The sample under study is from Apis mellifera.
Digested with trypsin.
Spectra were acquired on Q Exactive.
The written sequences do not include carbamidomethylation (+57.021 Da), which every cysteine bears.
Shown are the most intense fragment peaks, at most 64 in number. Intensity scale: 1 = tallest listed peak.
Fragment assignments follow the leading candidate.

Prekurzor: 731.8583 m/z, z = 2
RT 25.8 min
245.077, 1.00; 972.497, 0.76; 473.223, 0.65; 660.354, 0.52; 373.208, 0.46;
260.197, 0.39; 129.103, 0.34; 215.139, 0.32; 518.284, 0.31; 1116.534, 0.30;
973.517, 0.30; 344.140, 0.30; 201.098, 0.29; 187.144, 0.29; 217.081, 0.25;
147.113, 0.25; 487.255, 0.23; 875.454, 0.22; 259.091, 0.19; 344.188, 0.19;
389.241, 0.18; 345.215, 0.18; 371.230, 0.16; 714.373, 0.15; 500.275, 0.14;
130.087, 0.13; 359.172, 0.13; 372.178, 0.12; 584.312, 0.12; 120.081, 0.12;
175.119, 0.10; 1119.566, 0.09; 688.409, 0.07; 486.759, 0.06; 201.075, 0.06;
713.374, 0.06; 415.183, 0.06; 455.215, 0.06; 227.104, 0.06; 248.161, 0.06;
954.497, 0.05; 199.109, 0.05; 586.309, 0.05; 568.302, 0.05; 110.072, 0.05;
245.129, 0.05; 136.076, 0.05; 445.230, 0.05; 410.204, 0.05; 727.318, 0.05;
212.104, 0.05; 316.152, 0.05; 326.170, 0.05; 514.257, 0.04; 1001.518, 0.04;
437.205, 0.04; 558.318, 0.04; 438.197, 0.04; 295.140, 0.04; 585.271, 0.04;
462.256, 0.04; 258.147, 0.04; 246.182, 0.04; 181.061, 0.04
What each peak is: 120.081 (immonium F); 129.103 (y1-H2O); 130.087 (y1-NH3); 147.113 (y1); 217.081 (a2); 245.077 (b2); 246.182 (y2); 316.152 (a3); 344.140 (b3); 410.204 (int. PSQP); 415.183 (int. PTSE); 445.230 (y4-NH3); 462.256 (y4); 486.759 (y9++); 660.354 (y6); 875.454 (y8); 954.497 (y9-H2O); 972.497 (y9); 1119.566 (y10)
Proposed peptides: {"DEVFPSQPTSEVK": "near certain"}
Mods: none | Monoisotopic mass: 1461.6987 Da | Error: +2.3 ppm | Share of listed intensity explained: 41% | Protein: 40S ribosomal protein S3 (551330, A0A7M7TFN6) | Protein's organism: Apis mellifera | Observed mass: 1461.702 Da | Order taken from the database: D1-E2, S6-Q7, P8-T9, S10-E11